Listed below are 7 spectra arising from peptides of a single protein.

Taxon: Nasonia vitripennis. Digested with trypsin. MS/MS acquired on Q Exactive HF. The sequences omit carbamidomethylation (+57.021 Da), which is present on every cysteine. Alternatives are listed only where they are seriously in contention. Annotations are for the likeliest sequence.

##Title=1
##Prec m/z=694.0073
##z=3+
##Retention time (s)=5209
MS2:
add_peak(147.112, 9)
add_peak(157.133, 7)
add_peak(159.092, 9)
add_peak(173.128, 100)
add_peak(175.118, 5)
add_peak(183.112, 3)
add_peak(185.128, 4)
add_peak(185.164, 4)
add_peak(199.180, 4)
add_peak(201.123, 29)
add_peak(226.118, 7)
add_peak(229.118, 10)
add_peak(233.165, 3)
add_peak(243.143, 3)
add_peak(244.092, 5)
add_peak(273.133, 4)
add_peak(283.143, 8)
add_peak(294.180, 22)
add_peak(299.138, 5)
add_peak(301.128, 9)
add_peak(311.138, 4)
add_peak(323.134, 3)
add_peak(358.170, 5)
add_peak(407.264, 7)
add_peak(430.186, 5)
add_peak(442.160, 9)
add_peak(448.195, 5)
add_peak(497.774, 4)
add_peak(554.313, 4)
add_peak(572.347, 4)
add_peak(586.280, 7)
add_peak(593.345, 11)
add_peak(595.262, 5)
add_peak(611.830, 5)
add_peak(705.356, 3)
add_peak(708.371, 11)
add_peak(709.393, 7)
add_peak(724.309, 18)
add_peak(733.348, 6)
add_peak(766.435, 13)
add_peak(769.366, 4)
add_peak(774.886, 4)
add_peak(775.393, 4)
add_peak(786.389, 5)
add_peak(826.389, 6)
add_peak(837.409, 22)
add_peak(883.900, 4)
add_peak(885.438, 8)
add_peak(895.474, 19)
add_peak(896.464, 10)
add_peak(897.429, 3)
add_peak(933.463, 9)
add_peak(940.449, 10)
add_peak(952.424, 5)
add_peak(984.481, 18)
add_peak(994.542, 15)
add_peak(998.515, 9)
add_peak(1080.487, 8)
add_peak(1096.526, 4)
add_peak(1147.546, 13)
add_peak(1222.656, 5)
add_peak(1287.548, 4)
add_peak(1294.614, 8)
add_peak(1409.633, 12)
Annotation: 147.112 y1, 159.092 imm. W, 173.128 a2, 183.112 b2-H2O, 201.123 b2, 229.118 internal LD, 243.143 internal NK, 283.143 internal FY-CO, 294.180 y2, 311.138 internal FY, 358.170 internal DNK, 407.264 y3, 593.345 y4, 708.371 y5, 769.366 y11++, 786.389 b7, 826.389 y12++, 837.409 y6, 883.900 y13++, 933.463 b8, 940.449 y14++, 984.481 y7, 1096.526 b9, 1147.546 y8, 1294.614 y9, 1409.633 y10
Best hit: SILDNKDFYFEDWLFK 0.99

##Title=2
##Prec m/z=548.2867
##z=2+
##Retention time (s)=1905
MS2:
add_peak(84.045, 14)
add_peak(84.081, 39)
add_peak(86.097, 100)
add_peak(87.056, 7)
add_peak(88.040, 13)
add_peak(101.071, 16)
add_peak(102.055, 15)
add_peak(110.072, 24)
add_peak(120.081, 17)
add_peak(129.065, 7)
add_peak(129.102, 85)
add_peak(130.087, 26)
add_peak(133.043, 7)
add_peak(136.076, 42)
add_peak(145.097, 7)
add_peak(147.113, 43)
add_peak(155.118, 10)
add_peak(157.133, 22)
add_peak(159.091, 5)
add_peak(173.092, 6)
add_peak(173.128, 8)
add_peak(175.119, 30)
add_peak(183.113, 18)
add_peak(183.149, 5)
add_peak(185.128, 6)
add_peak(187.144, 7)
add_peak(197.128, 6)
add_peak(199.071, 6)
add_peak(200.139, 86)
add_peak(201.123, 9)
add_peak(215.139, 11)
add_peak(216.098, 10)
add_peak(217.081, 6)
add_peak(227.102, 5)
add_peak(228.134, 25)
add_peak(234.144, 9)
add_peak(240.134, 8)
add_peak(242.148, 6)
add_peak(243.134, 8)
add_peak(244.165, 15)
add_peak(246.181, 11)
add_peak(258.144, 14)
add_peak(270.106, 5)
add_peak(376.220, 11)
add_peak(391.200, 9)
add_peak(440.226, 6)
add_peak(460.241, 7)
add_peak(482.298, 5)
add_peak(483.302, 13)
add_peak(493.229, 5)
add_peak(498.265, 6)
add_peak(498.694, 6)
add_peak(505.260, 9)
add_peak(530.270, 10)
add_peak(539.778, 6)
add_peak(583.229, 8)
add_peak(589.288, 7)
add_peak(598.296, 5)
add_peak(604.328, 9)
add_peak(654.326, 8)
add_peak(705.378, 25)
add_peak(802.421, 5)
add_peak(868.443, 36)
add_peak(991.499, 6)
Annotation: 84.045 imm. E-H2O, 84.081 imm. K-NH3, 86.097 imm. L/I, 87.056 a1, 101.071 imm. Q, 102.055 imm. E, 129.102 y1-H2O, 130.087 y1-NH3, 136.076 imm. Y, 147.113 y1, 173.128 internal TV-CO, 183.113 internal TV-H2O, 200.139 a2, 201.123 internal TV, 228.134 b2, 258.144 y2-NH3, 376.220 y3, 391.200 b3, 493.229 internal YTVE, 505.260 y4, 539.778 prec-NH3++, 604.328 y5, 705.378 y6, 868.443 y7
Best hit: NLYTVETQK 0.99

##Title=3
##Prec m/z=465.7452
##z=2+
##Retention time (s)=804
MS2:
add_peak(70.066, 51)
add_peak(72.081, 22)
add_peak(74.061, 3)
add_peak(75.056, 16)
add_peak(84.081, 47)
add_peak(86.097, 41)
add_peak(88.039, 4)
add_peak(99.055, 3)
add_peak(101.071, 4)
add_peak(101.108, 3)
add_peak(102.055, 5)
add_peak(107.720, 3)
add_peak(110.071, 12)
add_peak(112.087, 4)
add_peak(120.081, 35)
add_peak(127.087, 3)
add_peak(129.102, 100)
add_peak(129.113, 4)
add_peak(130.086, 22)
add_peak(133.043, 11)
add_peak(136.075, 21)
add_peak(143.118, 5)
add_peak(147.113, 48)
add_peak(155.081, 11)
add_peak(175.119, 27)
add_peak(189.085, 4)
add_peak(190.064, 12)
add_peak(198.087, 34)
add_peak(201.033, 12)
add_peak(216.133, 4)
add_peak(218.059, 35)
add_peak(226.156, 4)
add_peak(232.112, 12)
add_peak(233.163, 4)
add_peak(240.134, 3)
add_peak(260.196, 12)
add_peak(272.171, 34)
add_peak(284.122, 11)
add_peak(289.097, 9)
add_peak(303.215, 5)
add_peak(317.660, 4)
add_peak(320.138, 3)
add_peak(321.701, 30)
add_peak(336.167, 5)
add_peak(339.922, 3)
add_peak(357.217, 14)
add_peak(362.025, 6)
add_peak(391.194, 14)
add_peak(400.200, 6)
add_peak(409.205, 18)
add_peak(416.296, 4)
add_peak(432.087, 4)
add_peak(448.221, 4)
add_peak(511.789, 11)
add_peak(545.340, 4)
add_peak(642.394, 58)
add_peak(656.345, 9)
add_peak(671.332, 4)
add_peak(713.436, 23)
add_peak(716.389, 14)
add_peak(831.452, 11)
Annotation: 70.066 imm. P, 84.081 imm. K-NH3, 86.097 imm. L/I, 101.108 imm. K, 102.055 imm. E, 112.087 imm. R-NH3, 129.113 imm. R, 133.043 imm. C(cam), 175.119 y1, 190.064 a2, 218.059 b2, 289.097 b3, 303.215 y2, 321.701 y5++, 357.217 y6++, 416.296 y3, 545.340 y4, 642.394 y5, 713.436 y6
Best hit: GCAPELKR 0.99

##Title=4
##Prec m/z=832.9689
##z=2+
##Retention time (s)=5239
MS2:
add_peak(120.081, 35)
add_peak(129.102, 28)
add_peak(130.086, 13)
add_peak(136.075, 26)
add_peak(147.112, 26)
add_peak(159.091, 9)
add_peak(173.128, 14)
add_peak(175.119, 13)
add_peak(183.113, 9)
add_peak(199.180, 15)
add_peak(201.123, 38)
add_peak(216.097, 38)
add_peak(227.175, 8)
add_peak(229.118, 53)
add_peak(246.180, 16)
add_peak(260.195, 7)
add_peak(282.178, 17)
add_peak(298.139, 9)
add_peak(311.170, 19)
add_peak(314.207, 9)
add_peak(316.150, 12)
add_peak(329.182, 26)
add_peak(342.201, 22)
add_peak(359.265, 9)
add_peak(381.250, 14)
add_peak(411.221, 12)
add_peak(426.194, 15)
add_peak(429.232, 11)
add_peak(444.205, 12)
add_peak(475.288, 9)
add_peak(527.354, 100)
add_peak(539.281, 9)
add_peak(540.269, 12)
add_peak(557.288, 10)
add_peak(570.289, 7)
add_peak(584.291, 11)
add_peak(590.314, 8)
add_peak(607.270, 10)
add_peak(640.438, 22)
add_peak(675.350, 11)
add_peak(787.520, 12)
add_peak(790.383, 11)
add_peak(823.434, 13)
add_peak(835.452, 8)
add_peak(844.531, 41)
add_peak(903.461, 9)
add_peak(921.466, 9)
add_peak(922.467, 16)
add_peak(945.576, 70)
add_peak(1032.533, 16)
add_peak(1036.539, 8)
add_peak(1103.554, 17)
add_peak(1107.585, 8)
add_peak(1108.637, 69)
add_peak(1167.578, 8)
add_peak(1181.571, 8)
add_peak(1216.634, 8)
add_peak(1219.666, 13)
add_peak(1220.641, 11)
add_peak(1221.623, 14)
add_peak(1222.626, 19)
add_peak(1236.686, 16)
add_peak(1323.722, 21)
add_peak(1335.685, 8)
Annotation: 120.081 imm. F, 129.102 y1-H2O, 130.086 y1-NH3, 136.075 imm. Y, 147.112 y1, 201.123 a2, 216.097 internal SQ, 229.118 b2, 246.180 y2, 282.178 internal LPA, 298.139 internal DLS-H2O, 311.170 internal LSQ-H2O, 314.207 a3, 316.150 internal DLS, 329.182 internal LSQ, 342.201 b3, 359.265 y3, 381.250 internal PALV, 411.221 b4-H2O, 429.232 b4, 444.205 internal DLSQ, 527.354 y5, 539.281 b5-H2O, 540.269 b5-NH3, 557.288 b5, 640.438 y6, 844.531 y8, 945.576 y9, 1108.637 y10, 1219.666 y11-NH3, 1236.686 y11, 1323.722 y12
Best hit: IDLSQYTGFLPALVK 0.99
Likely interfering peptide: TPGLNRQEDGVLIAEIDLNLCR/3 at m/z 832.77, with 175.119 y1, 790.383 y6, 1103.554 y9, 1167.578 b11, 1216.634 y10

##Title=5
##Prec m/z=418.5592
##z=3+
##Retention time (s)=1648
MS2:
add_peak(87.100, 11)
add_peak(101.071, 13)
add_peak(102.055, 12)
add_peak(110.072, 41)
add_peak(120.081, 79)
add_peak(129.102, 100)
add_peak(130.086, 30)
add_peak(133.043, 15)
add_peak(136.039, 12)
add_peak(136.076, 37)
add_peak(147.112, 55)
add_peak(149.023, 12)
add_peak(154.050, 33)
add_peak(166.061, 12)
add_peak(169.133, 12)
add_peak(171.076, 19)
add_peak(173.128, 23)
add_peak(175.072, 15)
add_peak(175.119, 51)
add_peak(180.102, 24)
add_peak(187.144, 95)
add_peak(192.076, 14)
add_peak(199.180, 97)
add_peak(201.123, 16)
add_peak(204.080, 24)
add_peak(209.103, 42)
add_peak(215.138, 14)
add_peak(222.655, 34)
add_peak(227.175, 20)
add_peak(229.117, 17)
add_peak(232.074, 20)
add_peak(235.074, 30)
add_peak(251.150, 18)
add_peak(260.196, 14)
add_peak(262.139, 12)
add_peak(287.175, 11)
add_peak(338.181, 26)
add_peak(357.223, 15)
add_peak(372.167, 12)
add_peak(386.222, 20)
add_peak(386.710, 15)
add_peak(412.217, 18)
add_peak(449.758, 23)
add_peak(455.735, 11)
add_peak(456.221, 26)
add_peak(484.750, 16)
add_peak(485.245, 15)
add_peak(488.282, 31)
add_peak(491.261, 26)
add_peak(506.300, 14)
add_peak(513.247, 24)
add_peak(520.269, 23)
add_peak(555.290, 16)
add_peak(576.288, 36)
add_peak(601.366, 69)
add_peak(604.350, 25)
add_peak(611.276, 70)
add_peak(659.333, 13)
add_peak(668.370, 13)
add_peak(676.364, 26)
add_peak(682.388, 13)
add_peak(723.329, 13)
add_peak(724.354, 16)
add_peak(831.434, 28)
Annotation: 110.072 imm. H, 129.102 y1-H2O, 130.086 y1-NH3, 136.076 imm. Y, 147.112 y1, 187.144 a2, 215.138 b2, 262.139 y2, 372.167 internal AHY, 456.221 y4, 484.750 y8++, 520.269 y9++, 555.290 y5, 668.370 y6, 831.434 y7
Best hit: TLAHYLVGHDK 0.99

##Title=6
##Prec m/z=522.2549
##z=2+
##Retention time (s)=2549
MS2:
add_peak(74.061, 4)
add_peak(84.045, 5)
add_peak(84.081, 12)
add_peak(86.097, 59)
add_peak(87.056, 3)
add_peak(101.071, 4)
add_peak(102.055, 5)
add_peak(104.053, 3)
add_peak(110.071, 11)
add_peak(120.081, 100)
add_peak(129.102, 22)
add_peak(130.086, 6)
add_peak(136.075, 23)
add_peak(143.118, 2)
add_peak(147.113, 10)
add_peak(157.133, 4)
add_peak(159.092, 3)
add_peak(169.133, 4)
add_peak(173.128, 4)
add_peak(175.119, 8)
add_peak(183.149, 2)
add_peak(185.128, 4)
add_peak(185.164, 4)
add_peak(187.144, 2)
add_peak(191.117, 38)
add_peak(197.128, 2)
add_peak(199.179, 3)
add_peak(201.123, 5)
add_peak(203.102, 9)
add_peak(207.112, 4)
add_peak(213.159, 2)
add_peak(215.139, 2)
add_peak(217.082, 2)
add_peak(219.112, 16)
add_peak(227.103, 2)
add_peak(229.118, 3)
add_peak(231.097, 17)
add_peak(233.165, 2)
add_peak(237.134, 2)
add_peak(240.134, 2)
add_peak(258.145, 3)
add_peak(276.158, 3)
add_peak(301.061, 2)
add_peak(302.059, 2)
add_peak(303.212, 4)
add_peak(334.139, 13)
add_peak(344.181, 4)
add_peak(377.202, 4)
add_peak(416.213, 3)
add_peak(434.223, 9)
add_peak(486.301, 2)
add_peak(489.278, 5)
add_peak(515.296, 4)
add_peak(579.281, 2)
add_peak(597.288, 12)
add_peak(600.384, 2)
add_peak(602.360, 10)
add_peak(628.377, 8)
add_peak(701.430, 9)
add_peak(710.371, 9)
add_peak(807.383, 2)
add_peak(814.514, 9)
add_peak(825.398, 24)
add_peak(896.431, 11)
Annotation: 74.061 imm. T, 84.045 imm. E-H2O, 84.081 imm. K-NH3, 86.097 imm. L/I, 102.055 imm. E, 120.081 imm. F, 129.102 y1-H2O, 130.086 y1-NH3, 136.075 imm. Y, 147.113 y1, 191.117 a2, 201.123 internal DL-CO, 203.102 internal TE-CO, 219.112 b2, 229.118 internal DL, 231.097 internal TE, 258.145 y2-H2O, 276.158 y2, 334.139 b3, 377.202 y3, 416.213 y4-H2O, 434.223 y4, 579.281 y5-H2O, 597.288 y5, 710.371 y6, 807.383 y7-H2O, 825.398 y7, 896.431 y8
Best hit: FADLYGTEK 0.99

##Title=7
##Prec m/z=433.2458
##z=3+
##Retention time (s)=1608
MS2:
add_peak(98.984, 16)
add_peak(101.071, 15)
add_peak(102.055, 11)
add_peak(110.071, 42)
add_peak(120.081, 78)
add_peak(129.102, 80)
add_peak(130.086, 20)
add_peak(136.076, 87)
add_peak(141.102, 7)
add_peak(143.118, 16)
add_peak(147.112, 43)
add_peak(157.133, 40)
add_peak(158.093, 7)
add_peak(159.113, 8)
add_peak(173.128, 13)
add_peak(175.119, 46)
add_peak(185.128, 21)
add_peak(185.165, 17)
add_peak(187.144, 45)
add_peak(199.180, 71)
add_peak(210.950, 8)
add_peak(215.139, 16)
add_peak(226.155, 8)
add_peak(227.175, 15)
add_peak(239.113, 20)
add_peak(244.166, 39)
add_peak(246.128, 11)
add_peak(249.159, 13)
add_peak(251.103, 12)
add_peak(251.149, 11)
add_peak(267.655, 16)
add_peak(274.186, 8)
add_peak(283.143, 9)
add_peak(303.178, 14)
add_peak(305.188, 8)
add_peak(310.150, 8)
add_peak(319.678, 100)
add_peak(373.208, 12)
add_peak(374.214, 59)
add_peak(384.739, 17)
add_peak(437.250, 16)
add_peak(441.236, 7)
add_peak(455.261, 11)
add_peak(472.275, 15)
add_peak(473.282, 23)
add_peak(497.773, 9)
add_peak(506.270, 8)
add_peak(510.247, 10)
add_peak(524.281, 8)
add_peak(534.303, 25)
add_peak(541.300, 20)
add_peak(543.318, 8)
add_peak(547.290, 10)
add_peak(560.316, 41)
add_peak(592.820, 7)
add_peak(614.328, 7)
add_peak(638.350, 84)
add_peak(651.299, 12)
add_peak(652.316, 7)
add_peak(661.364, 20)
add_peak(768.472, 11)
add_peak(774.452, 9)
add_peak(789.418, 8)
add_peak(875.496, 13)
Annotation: 101.071 imm. Q, 110.071 imm. H, 157.133 a2, 158.093 y1-NH3, 175.119 y1, 185.128 b2, 303.178 y2, 310.150 internal ATH, 374.214 y3, 473.282 y4, 497.773 y9-H2O++, 506.270 b5-H2O, 524.281 b5, 560.316 y5, 592.820 y11++, 661.364 y6, 774.452 y7, 875.496 y8
Best hit: LATHTLTSVAQR 0.99

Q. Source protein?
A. Uncharacterized protein (107980454, A0A7M7QVB9).

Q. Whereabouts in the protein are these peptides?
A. TLAHYLVGHDK (126-136), FADLYGTEK (145-153), IDLSQYTGFLPALVK (216-230), SILDNKDFYFEDWLFK (341-356), GCAPELKR (544-551), NLYTVETQK (596-604), LATHTLTSVAQR (826-837).

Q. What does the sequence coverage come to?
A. In residues: 80 of 1223, or 7%.